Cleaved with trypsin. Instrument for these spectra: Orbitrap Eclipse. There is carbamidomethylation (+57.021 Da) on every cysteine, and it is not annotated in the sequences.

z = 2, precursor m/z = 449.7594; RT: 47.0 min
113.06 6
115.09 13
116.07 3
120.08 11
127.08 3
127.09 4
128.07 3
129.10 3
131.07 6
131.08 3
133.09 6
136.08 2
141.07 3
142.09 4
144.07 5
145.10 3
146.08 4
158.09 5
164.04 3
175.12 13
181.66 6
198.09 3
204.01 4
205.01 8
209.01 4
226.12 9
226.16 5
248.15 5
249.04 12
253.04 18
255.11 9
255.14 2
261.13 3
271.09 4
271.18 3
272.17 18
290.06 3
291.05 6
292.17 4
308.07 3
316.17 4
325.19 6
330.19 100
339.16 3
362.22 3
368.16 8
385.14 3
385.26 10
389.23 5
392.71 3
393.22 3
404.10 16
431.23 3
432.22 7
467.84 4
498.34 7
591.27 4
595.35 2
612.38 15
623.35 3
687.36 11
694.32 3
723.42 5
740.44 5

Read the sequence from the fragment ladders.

The precursor at m/z 449.7594 with charge 2+ has a neutral mass of 897.504 Da.

y series, read from the C-terminus, beginning at water plus a proton (19.018):
y1 175.12: +156.10 = R
y2 272.17: +97.05 = P
y3 385.26: +113.09 = L/I
y4 498.34: +113.08 = L/I
y5 612.38: +114.04 = N
y6 740.44: +128.06 = Q
Last y -> MH+ (whole peptide): 158.07 = a gap that may be A + S, or G + T (this step gives no order)

So far the sequence reads [158.07]QNLLPR, with masses in place of the unread parts. Each L may be isoleucine.

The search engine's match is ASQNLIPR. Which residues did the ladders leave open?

158.07: AS, 158.069 by calculation
Peptide mass: 897.503 Da (calculated).

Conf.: 99%
Labelled peaks:
m/z 131.08: a2
m/z 141.07: b2-18
m/z 158.09: y1-17
m/z 175.12: y1
m/z 255.14: y2-17
m/z 272.17: y2
m/z 385.26: y3
m/z 498.34: y4
m/z 595.35: y5-17
m/z 612.38: y5
m/z 723.42: y6-17
m/z 740.44: y6